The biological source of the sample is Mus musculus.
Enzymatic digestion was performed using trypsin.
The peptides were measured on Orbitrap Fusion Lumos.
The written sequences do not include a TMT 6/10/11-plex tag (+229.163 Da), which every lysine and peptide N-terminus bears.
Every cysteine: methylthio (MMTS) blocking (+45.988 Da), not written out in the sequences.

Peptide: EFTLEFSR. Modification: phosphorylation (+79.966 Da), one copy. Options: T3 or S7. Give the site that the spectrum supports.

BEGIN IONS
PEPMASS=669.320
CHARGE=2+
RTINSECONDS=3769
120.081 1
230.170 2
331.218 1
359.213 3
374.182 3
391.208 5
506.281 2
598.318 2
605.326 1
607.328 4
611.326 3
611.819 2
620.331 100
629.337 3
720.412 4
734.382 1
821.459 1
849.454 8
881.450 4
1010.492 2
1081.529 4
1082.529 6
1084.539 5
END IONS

Checked against b3 at 607.328, b4 at 720.412 and b5 at 849.454: S7 fits, no fit for T3. S7 is the modified position, so the peptide reads EFTLEFS(+79.97)R.

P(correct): 0.99
Identified fragments:
* 120.08 = Imm-F
* 230.17 = tag ion
* 331.22 = a1
* 359.21 = b1
* 391.21 = y3-H3PO4
* 506.28 = b2
* 607.33 = b3
* 620.33 = precursor-H3PO4^2
* 720.41 = b4
* 734.38 = y6-H3PO4
* 821.46 = a5
* 849.45 = b5
* 881.45 = y7-H3PO4